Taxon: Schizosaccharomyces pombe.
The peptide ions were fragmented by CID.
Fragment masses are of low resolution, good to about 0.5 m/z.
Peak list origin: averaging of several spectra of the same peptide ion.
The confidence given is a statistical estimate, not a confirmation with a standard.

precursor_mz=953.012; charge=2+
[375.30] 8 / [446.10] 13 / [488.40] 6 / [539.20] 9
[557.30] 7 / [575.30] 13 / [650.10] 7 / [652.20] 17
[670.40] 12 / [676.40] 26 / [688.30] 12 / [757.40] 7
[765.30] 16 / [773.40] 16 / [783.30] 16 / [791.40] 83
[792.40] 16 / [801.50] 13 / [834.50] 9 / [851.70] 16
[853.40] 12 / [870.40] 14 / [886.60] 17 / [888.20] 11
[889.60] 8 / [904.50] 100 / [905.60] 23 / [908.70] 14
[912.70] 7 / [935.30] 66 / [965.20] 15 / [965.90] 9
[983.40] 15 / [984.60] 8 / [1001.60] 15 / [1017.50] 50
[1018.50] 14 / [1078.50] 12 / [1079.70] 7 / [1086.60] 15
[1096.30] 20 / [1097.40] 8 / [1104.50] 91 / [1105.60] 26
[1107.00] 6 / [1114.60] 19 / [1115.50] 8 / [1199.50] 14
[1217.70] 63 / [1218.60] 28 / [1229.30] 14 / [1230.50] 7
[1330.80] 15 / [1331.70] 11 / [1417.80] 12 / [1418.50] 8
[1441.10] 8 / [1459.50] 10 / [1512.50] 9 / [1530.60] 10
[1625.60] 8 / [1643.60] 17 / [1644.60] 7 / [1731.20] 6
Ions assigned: y3 = 375.30, y6 = 676.40, y7 = 791.40, y8 = 904.50, y9 = 1017.50, y10 = 1104.50, y11 = 1217.70, y12 = 1330.80, y13 = 1417.80, b5 = 488.40, b7 = 688.30, b8 = 801.50, b10 = 1001.60, b11 = 1114.60, y10-18 = 1086.60, b7-18 = 670.40, b9-18 = 870.40, b6 or y5 = 575.30, y7-18 or a8 = 773.40, y7 isotope = 792.40, y8 isotope = 905.60, y9 isotope = 1018.50, y10 isotope = 1105.60, b11 isotope = 1115.50, y11 isotope = 1218.60, y12 isotope = 1331.70
Putative IDs: {"LSTADSILSLIDTEALSR": 0.99}
Modifications: none; Intensity explained: 60%; Protein match: Tripeptidyl-peptidase 2 homolog (tpp2, Q9UT05); Location: 1057-1074; Species: Schizosaccharomyces pombe; Order not shown by the fragments: L1-D5, T13-A15, L16-R18